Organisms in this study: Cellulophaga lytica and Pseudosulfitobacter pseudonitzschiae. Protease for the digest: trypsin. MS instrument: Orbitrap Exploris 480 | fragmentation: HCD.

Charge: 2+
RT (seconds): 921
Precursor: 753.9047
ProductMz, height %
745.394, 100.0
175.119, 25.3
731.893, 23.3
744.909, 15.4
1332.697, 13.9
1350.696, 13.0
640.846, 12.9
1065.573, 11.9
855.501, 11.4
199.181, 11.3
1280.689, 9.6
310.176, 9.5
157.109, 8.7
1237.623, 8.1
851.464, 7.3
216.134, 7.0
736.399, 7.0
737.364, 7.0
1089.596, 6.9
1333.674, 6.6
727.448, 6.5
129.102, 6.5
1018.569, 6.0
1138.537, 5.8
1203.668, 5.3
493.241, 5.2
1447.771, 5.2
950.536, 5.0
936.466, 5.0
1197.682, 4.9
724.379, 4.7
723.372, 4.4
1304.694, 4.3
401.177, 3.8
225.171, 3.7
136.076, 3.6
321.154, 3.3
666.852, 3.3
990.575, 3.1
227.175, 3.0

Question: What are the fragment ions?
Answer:
- immonium Y, 136.076
- y1-18, 157.109
- y1, 175.119
- y3-17, 401.177
- b12^2, 666.852
- b7, 727.448
- precursor-18^2, 744.909
- precursor-17^2, 745.394
- b8, 855.501
- y8, 936.466
- a9, 990.575
- b9, 1018.569
- b10, 1089.596
- y10, 1138.537
- b11, 1203.668
- y11, 1237.623
- a12, 1304.694
- b12, 1332.697
- y12-17, 1333.674
- y12, 1350.696

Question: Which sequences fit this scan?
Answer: RIVTTGVQYANER, probability 99%

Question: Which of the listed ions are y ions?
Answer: y1, y8, y10, y11 and y12.

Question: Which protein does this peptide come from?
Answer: Butyryl-CoA dehydrogenase (Celly_2543, F0RIL6, Cellulophaga lytica), residues 284 to 296.

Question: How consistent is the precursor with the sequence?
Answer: The computed m/z is 753.9048; the error is therefore -0.1 ppm.